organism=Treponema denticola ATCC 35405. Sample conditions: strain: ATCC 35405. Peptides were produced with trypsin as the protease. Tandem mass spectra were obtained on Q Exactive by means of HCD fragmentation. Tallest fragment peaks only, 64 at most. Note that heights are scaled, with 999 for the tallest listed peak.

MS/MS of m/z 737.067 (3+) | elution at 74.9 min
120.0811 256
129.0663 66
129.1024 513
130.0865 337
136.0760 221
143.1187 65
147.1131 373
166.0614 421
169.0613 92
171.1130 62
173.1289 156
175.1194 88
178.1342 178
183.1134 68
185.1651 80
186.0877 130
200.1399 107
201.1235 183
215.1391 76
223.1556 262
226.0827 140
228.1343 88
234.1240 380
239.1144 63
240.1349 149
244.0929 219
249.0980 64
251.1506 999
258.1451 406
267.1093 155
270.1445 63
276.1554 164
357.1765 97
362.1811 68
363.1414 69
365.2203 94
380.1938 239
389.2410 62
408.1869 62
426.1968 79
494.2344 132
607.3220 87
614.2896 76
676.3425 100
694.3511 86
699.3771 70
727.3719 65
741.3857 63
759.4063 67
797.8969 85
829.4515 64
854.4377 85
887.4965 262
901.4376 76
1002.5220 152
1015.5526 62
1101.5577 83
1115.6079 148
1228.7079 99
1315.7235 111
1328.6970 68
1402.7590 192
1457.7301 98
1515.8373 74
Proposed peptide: LHENLSLSSLLDNRDIIEK
Reliability: secure, 99%
Other possibilities: none
Share of listed intensity explained: 64% | Backbone bonds with an ion: 15 of 18 | Protein match: ribose-phosphate diphosphokinase (prs, Q73J53) | Protein's organism: Treponema denticola | Order taken from the database: S9-L10, N13-D15
Interpreted peaks:
120.0811 256 unknown
129.0663 66 unknown
129.1024 513 y1-H2O
130.0865 337 y1-NH3
136.0760 221 unknown
143.1187 65 unknown
147.1131 373 y1
166.0614 421 unknown
169.0613 92 unknown
171.1130 62 unknown
173.1289 156 LS-CO internal
175.1194 88 unknown
178.1342 178 unknown
183.1134 68 LS-H2O internal
185.1651 80 unknown
186.0877 130 unknown
200.1399 107 NL-CO internal
201.1235 183 LS internal
215.1391 76 unknown
223.1556 262 a2
226.0827 140 EN-H2O internal
228.1343 88 NL internal
234.1240 380 unknown
239.1144 63 HE-CO internal
240.1349 149 unknown
244.0929 219 EN internal
249.0980 64 HE-H2O internal
251.1506 999 b2
258.1451 406 y2-H2O
267.1093 155 HE internal
270.1445 63 unknown
276.1554 164 y2
357.1765 97 ENL internal
362.1811 68 b3-H2O
363.1414 69 unknown
365.2203 94 unknown
380.1938 239 b3
389.2410 62 y3
408.1869 62 unknown
426.1968 79 unknown
494.2344 132 b4
607.3220 87 b5
614.2896 76 unknown
676.3425 100 b6-H2O
694.3511 86 b6
699.3771 70 y18³⁺
727.3719 65 unknown
741.3857 63 unknown
759.4063 67 unknown
797.8969 85 unknown
829.4515 64 unknown
854.4377 85 b15²⁺
887.4965 262 y7
901.4376 76 unknown
1002.5220 152 y8
1015.5526 62 unknown
1101.5577 83 unknown
1115.6079 148 y9
1228.7079 99 unknown
1315.7235 111 y11
1328.6970 68 unknown
1402.7590 192 y12
1457.7301 98 unknown
1515.8373 74 y13